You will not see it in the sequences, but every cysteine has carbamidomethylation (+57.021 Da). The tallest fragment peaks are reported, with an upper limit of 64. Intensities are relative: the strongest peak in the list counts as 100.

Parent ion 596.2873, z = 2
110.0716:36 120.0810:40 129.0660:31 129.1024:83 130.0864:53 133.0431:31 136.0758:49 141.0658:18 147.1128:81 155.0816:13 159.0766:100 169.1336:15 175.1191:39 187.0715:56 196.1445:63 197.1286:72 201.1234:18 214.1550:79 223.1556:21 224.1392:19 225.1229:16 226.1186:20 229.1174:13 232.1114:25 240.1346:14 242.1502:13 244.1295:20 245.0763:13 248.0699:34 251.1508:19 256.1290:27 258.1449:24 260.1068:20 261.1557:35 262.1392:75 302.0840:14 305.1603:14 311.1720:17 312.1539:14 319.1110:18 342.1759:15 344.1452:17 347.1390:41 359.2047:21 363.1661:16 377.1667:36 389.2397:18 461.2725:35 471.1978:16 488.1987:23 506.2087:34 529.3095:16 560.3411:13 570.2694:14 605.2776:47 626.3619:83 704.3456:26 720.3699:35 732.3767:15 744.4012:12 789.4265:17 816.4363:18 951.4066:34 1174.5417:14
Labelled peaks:
y_1-H2O: 129.1024
y_1-NH3: 130.0864
C(cam) immonium: 133.0431
y_1: 147.1128
a_2: 159.0766
b_2: 187.0715
y_2-NH3: 244.1295
y_2: 261.1557
int CVS: 347.1390
y_4: 461.2725
y_5: 560.3411
y_6: 720.3699
y_7-NH3: 816.4363
Peptide call: DADGLCVSLNK (99%)
Molecular formula: C48H82N14O19S; Calculated monoisotopic mass: 1190.5601 Da; Error: -0.1 ppm; Intensity explained: 30%; Bond coverage: 6 of 10; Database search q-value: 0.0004; Observed mass: 1190.560 Da; Order taken from the database: D1-A2, D3-L5, S8-L9

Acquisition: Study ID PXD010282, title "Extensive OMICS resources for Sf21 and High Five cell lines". The study covers Spodoptera frugiperda and Trichoplusia ni. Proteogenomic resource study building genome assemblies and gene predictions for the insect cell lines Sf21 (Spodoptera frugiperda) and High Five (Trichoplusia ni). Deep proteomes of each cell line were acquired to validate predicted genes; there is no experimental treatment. Experimental condition: strain: Sf21; material: cells; extract: tryptic peptides, high pH reversed-phase prefractionated; method: MaxQuant Andromeda peak list, HCD FTMS. Digested with trypsin. Fragment peaks have been charge-reduced to 1+ wherever their charge could be determined.